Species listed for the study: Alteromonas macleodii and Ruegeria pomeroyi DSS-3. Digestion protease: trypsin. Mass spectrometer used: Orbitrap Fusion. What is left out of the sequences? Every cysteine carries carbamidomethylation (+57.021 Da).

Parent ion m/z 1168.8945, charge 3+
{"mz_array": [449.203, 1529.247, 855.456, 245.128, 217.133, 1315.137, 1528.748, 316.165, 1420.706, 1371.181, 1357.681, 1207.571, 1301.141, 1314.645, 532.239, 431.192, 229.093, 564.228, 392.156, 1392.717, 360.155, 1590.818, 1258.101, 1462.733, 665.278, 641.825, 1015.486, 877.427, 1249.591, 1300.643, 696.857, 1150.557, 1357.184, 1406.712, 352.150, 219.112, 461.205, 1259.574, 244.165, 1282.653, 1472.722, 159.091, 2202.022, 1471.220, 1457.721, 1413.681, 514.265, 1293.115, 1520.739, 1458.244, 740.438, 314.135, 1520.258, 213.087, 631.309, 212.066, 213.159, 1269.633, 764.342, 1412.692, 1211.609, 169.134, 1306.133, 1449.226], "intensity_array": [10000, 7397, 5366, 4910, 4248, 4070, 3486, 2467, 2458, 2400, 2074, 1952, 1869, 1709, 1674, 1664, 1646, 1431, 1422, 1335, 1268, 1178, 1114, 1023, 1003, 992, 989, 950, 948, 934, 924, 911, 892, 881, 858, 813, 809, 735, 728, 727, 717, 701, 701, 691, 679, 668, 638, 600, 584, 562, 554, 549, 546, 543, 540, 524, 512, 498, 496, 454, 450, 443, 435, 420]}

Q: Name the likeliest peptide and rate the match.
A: RVEELIDCPVAMVSTSPEREDTILVTDPFAD [high, 99%]

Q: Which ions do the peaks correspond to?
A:
- 449.20: y4
- 1529.25: b27^2 M+1
- 855.46: b7
- 245.13: internal-PF
- 217.13: internal-PF-CO
- 1315.14: b23^2 M+1
- 1528.75: b27^2
- 316.17: internal-PFA
- 1420.71: b25^2
- 1371.18: b24^2
- 1207.57: b21^2
- 1314.65: b23^2
- 431.19: y4-H2O
- 564.23: y5
- 360.16: internal-DPF
- 1258.10: b22^2
- 1462.73: b26-NH3^2
- 665.28: y6
- 641.83: b11^2
- 1015.49: b8
- 877.43: y8
- 1249.59: b22-NH3^2
- 352.15: y3
- 219.11: internal-FA
- 461.21: internal-TDPF
- 1282.65: b11
- 1471.22: b26^2
- 1413.68: b12
- 514.27: b4
- 740.44: b6
- 314.14: internal-SPE
- 1520.26: b27-NH3^2
- 213.09: internal-DP
- 213.16: internal-LV
- 764.34: y7
- 1211.61: b10
- 1306.13: b23-NH3^2

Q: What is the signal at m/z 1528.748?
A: The signal at m/z 1528.748 corresponds to b27^2, namely the first 27 residues (RVEELIDCPVAMVSTSPEREDTILVTD), charge 2+.

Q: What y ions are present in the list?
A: y3, y4, y5, y6, y7 and y8.

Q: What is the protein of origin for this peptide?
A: Adenylosuccinate synthetase (purA, Q5LTU4, Ruegeria pomeroyi), residues 400 to 430.

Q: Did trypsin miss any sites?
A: The number of missed sites is 2: after R1 and R19.